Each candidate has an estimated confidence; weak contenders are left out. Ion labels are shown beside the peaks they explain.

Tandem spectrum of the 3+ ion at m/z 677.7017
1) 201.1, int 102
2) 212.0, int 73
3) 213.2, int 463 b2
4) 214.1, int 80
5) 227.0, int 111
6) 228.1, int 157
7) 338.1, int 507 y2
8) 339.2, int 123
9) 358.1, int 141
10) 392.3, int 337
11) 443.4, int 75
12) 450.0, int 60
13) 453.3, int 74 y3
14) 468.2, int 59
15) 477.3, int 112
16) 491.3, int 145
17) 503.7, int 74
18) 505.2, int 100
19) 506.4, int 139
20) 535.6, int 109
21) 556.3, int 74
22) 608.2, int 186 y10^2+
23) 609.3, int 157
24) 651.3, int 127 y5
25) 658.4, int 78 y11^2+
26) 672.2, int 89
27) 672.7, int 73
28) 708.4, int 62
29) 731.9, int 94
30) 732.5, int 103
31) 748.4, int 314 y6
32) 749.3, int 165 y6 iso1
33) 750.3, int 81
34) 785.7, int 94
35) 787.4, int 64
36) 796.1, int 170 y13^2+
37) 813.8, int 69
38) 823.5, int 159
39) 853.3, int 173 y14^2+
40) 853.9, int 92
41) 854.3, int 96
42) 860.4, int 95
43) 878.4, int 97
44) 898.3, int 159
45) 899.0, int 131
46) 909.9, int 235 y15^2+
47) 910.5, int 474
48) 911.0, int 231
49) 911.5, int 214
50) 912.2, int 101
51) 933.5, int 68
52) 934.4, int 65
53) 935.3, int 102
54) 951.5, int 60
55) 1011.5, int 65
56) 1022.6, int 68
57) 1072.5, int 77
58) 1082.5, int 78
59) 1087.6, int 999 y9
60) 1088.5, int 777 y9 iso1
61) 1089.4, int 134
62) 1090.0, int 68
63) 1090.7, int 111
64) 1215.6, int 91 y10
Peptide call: VILDEFVKPNQPVVDYR - very strong, 99%
Molecular formula: C94H147N23O27
Calculated monoisotopic mass: 2030.0837 Da
Matched intensity: 43%
Cleavages seen: 10 of 16
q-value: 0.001
Measured neutral mass: 2030.083 Da

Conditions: Origin (species): Arabidopsis thaliana. Sample conditions: genotype: DCS6 overexpression (YFP tag); treatment: immunoprecipitation bait DCS6 (YFP tag). Cleavage enzyme: trypsin. For these measurements the instrument was Orbitrap Fusion and fragmentation was done by HCD. Fragment tolerance: 0.5 m/z.